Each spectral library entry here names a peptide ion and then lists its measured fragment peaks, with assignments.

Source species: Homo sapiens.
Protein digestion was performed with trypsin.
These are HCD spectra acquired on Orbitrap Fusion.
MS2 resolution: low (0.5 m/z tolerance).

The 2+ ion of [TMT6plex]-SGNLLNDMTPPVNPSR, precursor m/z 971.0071
167.13 8
173.13 7
175.14 29 y1
185.15 7
186.12 13
230.22 85
274.14 7
289.26 11 a1
294.27 10
299.25 7
311.24 9
317.24 22 b1
342.27 19 y3-NH3
349.29 10
359.23 30 y3
374.24 13 b2
376.31 11
377.27 10
380.31 10
391.25 14
408.28 28
409.13 7
420.33 10
448.32 13
456.30 25 y4-NH3
460.27 15 a3
473.25 21 y4
488.34 50 b3
489.26 18 b3+i
492.40 7
573.45 51 a4
576.27 21
577.25 10
601.44 52 b4
602.39 8 b4+i
610.46 13
652.46 10 y6-NH3
669.41 13 y6
670.41 8
686.49 12 a5
706.43 17
714.47 40 b5
730.39 7
731.39 8
748.48 7 y7-H2O
749.48 39 y7-NH3
750.62 8 y7-NH3+i
763.36 7
766.51 94 y7
767.49 17 y7+i
783.77 8
784.47 7 y14²⁺
791.43 11
812.51 7
823.56 7
828.55 18 b6
867.57 18 y8
871.54 9
904.52 9
926.49 15 b7-NH3
939.16 23
940.48 12
942.45 7
943.57 100 b7
944.57 14 b7+i
949.09 15
953.60 7
954.53 12
961.88 13 p-H2O²⁺
962.61 20
998.60 86 y9
999.59 15 y9+i
1046.58 8 a8
1069.69 7
1074.61 37 b8
1113.57 21 y10
1114.70 7 y10+i
1128.57 7
1131.68 22
1147.64 12 a9
1157.75 15
1158.70 9
1175.71 52 b9
1176.64 7 b9+i
1227.68 32 y11
1228.74 10 y11+i
1301.68 18
1340.76 29 y12
1341.72 7
1453.88 14 y13
1624.94 13 y15
1711.94 15
1719.84 9
1720.96 8
1769.03 8
1782.98 17
1784.01 32
1784.96 14
1785.97 19
1787.01 23
Chance of being right: 99%

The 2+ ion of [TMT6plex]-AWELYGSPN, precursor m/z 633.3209
120.20 6
131.23 9
133.12 8 y1
136.16 17 Y immonium
157.09 3
159.12 3 W immonium
173.26 2
175.15 5
183.12 2
185.11 3
196.14 4
199.19 2
212.17 2
213.16 13 y2-NH3
221.22 2
224.19 2
229.32 2
230.16 100 y2
231.16 3
235.18 2
248.26 8
249.24 3
273.22 6 a1
290.11 2
301.28 14 b1
311.16 2
316.19 2
317.18 5 y3
342.33 2
356.21 3 y4-H2O
358.25 2
359.31 2
376.34 11
377.27 3
410.28 2
430.32 2
433.37 2
457.41 2
459.33 6 a2
460.32 2
466.44 3
472.35 2
473.38 3
475.40 2
476.39 2
487.38 11 b2
488.34 2 b2+i
489.43 4
498.47 2
505.38 3
517.42 2
519.33 2
526.40 4
527.29 2
544.40 2
562.39 3
586.50 3
587.39 2
588.41 9 a3
589.47 3
600.36 2
604.47 3
605.44 5
606.47 4
615.42 3
616.41 54 b3
617.46 8 b3+i
620.38 2
647.40 2
648.44 3
657.50 4
673.44 3
674.59 2
680.42 3
692.52 3
701.49 9 a4
711.60 3
728.42 2
729.50 51 b4
730.54 4 b4+i
756.49 2
761.46 3 y7-H2O
779.75 5
795.46 3
818.52 2
831.78 3
844.91 2
845.73 3
850.52 2
864.57 8 a5
866.52 2
874.57 2 b5-H2O
892.57 20 b5
893.53 2 b5+i
921.55 2
949.55 29 b6
950.57 5 b6+i
1008.60 18 a7
1018.59 8 b7-H2O
1036.60 12 b7
Chance of being right: 99%

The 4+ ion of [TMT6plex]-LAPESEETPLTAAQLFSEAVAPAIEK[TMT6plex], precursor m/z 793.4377
169.11 19
173.04 5
183.19 11
199.18 12
211.11 6
217.07 8
230.13 10
231.02 5
271.28 7
288.11 6
294.18 19
295.10 5
296.18 5
312.21 10
313.21 11
343.27 8 b1
355.27 6
376.33 28 y1
377.28 7 y1+i
383.21 7
384.29 5
394.01 23 y5²⁺
394.85 5
414.36 30 b2
415.31 8 b2+i
429.02 5
435.08 5
485.29 5
493.54 5
505.35 40 y2
506.34 11 y2+i
507.43 5
521.36 6
534.86 14
544.40 13
564.38 5
565.82 5
582.35 13
583.38 9
616.86 5
618.45 35 y3
619.44 9 y3+i
621.46 5
629.39 8
640.37 27 b4
641.52 13 b4+i
658.88 5
660.27 5
670.36 6
677.28 6
683.69 5
685.57 5
689.55 23 y4
690.58 17
691.53 5
695.41 6
696.42 7
699.60 7
709.46 8 b5-H2O
710.49 5
717.46 5
725.78 12
726.62 16
727.44 14
728.45 6
730.56 5
770.47 5 b13²⁺
785.92 7
786.55 100 y5
787.58 60 y5+i
788.53 13
801.04 5
825.72 11 b14-H2O²⁺
826.68 5
828.39 6
838.25 5
856.53 25 b6
857.56 45 y6
858.59 29 y6+i
859.58 6
882.37 6
891.65 9
918.68 5
956.61 12 y7
957.64 9 y7+i
985.57 23 b7
986.56 21
987.55 6
1027.67 6 y8
1028.75 6
1042.70 8
1058.71 7
1059.58 9
1068.62 20 b8-H2O
1069.57 7 b8-H2O+i
1086.59 59 b8
1087.60 32 b8+i
1088.66 12
1130.68 7
1296.77 5 b10
Chance of being right: 99%

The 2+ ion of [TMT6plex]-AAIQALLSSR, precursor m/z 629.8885
120.12 25
136.08 21
158.10 19 y1-NH3
173.16 9
175.14 42 y1
176.14 9
186.11 9
188.19 9
199.14 8
218.77 13
230.21 100
245.16 11 y2-NH3
247.14 8
248.23 48
249.14 11
273.26 23 a1
301.22 38 b1
307.25 20
313.21 11
314.37 9
315.32 11
329.24 11
332.23 16 y3-NH3
341.02 10
343.00 39
344.30 16 a2
345.31 10
349.16 11 y3
365.15 9
372.28 36 b2
376.38 30
377.31 8
384.31 11
393.87 10
399.30 13
400.32 12
428.33 15
429.41 11
433.26 18
445.31 9 y4-NH3
446.31 10
455.58 10
457.36 13 a3
462.25 9 y4
464.41 9
471.31 22
472.40 11
473.42 12
485.44 30 b3
490.37 10
491.36 10
541.38 13
542.52 9
546.44 9
548.38 10
556.47 11
557.48 9
563.49 10
575.52 10 y5
576.53 9
587.42 13
600.42 10
601.42 9
602.45 9
603.47 10
612.28 10
613.42 28 b4
614.59 12 b4+i
621.04 35 p-H2O²⁺
632.40 12
646.44 14 y6
675.49 9
684.48 66 b5
685.42 10 b5+i
695.43 9
713.45 10
729.52 9
757.54 8
774.50 29 y7
780.56 9 b6-NH3
786.52 60
797.56 51 b6
798.61 11 b6+i
830.54 8
887.58 22 y8
899.61 32
900.69 9
910.69 21 b7
916.56 11
958.66 35 y9
997.66 10 b8
998.74 10
1029.71 39
1085.72 8
1100.71 57
1101.71 89
1102.73 43
1103.76 73
1104.75 64
1105.68 9
Chance of being right: 99%